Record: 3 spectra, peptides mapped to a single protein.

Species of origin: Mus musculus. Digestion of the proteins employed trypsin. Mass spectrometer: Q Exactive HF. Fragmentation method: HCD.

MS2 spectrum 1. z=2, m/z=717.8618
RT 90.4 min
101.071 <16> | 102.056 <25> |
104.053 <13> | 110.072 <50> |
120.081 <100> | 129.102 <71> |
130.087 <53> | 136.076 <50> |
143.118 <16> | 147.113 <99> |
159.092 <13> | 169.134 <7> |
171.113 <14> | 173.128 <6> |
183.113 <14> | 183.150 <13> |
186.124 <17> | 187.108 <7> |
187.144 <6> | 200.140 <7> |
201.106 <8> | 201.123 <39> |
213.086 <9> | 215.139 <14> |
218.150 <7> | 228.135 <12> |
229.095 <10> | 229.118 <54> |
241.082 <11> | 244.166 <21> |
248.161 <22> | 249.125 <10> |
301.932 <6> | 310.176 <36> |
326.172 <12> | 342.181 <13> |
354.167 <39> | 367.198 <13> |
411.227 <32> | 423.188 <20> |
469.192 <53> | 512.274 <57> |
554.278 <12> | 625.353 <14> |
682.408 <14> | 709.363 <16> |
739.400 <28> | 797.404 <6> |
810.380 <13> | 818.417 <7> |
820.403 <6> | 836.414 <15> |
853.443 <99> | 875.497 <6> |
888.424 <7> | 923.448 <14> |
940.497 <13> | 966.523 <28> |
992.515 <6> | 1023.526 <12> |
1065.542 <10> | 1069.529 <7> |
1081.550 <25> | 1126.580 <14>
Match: [Gln->pyro-Glu]-QELDINNITTYK
Estimated probability: 99%
Alternatives: none close
Fragment assignments:
853.443 → y7
147.113 → y1
129.102 → y1-H2O
512.274 → y4
229.118 → LD internal
469.192 → b4
130.087 → y1-NH3
136.076 → Imm-Y
201.123 → LD-CO internal
354.167 → b3
310.176 → y2
411.227 → y3
739.400 → y6
966.523 → y8
102.056 → Imm-E
1081.550 → y9
101.071 → Imm-Q
836.414 → y7-NH3
625.353 → y5
215.139 → IT internal
923.448 → b8
228.135 → IN internal
326.172 → a3
241.082 → b2
229.095 → NN internal
213.086 → a2
200.140 → IN-CO internal
187.144 → IT-CO internal

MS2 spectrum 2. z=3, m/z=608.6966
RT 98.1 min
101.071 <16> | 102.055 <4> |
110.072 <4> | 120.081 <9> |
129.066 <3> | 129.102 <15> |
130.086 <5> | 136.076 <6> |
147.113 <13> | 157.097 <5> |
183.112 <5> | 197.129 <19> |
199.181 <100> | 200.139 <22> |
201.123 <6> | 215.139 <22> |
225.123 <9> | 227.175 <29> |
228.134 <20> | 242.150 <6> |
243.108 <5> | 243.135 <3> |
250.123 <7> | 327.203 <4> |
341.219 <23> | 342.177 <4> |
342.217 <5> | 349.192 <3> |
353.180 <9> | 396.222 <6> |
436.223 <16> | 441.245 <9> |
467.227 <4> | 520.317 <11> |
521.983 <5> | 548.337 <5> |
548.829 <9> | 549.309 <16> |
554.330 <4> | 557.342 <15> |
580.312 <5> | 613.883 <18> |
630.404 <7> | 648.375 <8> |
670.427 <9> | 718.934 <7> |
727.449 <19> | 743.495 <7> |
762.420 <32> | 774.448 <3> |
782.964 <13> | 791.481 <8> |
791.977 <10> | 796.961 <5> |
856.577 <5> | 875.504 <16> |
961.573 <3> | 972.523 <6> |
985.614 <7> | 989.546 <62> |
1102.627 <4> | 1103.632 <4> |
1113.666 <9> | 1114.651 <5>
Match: ELQNLIQELLQARKK
Estimated probability: 99%
Alternatives: none close
Fragment assignments:
215.139 → a2
727.449 → y12²⁺
613.883 → y10²⁺
101.071 → Imm-Q
129.102 → y1-H2O
557.342 → y9²⁺
147.113 → y1
782.964 → y13-NH3²⁺
791.977 → y13²⁺ M+1
670.427 → y11²⁺
225.123 → b2-H2O
353.180 → b3-H2O
1113.666 → y9
548.829 → y9-NH3²⁺
791.481 → y13²⁺
718.934 → y12-NH3²⁺
985.614 → y8
743.495 → y6
630.404 → y5
856.577 → y7
130.086 → y1-NH3
548.337 → y9-H2O²⁺
580.312 → b5-H2O
102.055 → a1
467.227 → b4-H2O
243.135 → b2
Likely interfering peptide: LININVLSVCK [z=2] - b2 227.175, y2 250.123, b3 341.219, y3 349.192, y4 436.223, y5 549.309, y6 648.375, y7 762.420, y8 875.504, y9 989.546, y10 1102.627

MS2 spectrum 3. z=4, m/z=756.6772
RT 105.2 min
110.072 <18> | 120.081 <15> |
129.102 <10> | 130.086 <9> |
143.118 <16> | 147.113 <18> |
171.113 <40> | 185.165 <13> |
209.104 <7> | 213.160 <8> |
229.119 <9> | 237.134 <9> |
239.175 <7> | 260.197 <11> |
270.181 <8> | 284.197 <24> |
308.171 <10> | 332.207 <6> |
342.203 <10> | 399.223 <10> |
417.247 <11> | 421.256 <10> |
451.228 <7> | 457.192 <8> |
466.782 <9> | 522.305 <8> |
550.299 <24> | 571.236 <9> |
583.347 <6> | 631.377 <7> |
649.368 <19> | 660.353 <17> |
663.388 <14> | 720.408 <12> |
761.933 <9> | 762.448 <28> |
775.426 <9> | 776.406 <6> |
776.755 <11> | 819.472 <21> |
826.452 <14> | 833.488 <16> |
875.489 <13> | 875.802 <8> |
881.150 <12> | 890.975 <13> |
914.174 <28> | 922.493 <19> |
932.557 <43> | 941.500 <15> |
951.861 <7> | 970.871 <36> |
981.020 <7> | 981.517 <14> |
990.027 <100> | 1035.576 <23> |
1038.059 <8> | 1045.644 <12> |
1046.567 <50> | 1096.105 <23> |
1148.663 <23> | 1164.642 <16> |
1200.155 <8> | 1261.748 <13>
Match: IGIVELAHVLPTEENFLLLFRCQQLK
Estimated probability: 99%
Alternatives: none close
Fragment assignments:
990.027 → y16²⁺
1046.567 → y17²⁺
932.557 → b9
171.113 → b2
970.871 → y25³⁺
914.174 → y23³⁺
284.197 → b3
1096.105 → y18²⁺
1035.576 → y8
1148.663 → y9
922.493 → y7
147.113 → y1
110.072 → Imm-H
660.353 → y16³⁺
143.118 → a2
1164.642 → y19²⁺
833.488 → b8
941.500 → y15²⁺
120.081 → Imm-F
826.452 → y13²⁺
981.517 → y16-NH3²⁺
185.165 → IV-CO internal
890.975 → y14²⁺
1261.748 → y10
1045.644 → b10
881.150 → y22³⁺
417.247 → b8²⁺
260.197 → y2
776.755 → y19³⁺
421.256 → y10³⁺
129.102 → y1-H2O
308.171 → y7³⁺
399.223 → GIVE internal
342.203 → IVE internal
466.782 → b9²⁺
775.426 → y6
571.236 → PTEEN internal
761.933 → y12²⁺
229.119 → VE internal
237.134 → HV internal
130.086 → y1-NH3
457.192 → PTEE internal
270.181 → GIV internal
213.160 → IV internal
1038.059 → y17-NH3²⁺
1200.155 → y20²⁺
451.228 → ELAH internal
631.377 → y10²⁺
209.104 → AH internal
981.020 → y16-H2O²⁺
951.861 → y24³⁺

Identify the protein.
Calbindin (Calb1, P12658).

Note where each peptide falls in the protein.
ELQNLIQELLQARKK (35-49), IGIVELAHVLPTEENFLLLFRCQQLK (73-98), QELDINNITTYK (224-235).

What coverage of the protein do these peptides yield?
Residues covered: 53; residues in the protein: 261; coverage: 20%.